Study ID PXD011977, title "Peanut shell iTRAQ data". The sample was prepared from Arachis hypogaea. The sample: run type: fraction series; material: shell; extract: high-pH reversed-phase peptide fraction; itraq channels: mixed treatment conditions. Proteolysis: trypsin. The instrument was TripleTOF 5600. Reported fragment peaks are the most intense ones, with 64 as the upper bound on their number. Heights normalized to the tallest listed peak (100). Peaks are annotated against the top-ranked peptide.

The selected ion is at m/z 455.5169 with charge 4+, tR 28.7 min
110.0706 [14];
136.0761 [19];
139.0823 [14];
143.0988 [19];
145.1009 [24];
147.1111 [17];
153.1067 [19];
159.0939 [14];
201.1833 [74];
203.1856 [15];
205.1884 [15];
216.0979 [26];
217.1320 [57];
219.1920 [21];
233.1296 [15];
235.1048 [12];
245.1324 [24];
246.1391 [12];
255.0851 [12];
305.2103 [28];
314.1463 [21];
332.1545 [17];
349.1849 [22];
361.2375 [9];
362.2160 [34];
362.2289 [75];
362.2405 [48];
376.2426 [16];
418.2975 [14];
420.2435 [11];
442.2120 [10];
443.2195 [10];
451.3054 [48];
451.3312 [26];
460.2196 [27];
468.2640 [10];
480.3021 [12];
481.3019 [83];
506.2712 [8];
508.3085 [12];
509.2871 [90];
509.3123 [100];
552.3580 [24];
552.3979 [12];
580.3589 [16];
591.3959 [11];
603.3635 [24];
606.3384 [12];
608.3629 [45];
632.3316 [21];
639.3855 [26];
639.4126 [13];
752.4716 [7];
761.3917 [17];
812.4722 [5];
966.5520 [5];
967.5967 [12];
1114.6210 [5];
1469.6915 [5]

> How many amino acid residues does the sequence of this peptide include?
Its length is 11 residues.

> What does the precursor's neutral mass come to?
With 1.00728 as the proton mass, (m/z − 1.00728) × 4 = 1818.038 Da.

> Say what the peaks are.
- tag ion, 305.2103
- internal PFS-H2O, 314.1463
- internal PFS, 332.1545
- b1, 362.2289
- y1, 451.3054
- internal PFSQ, 460.2196
- a2, 481.3019
- b2, 509.2871
- y2, 552.3580
- a3, 580.3589
- y8++, 606.3384
- b3, 608.3629
- y3, 639.3855
- y4, 752.4716
- y7, 1114.6210

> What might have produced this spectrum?
* (itraq8)-GFVPFSQISTK(itraq8), 99%

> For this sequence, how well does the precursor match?
From the calculated m/z, 455.5198, an error of -6.4 ppm follows.

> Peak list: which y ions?
y1, y2, y3, y4, y7 and y8.

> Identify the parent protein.
Small ribosomal subunit protein bS1c (Ahy_B02g060297, A0A445AI74), residues 207 to 217; the same sequence is also encoded elsewhere (other genes: 2).

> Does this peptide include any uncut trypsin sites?
No missed sites.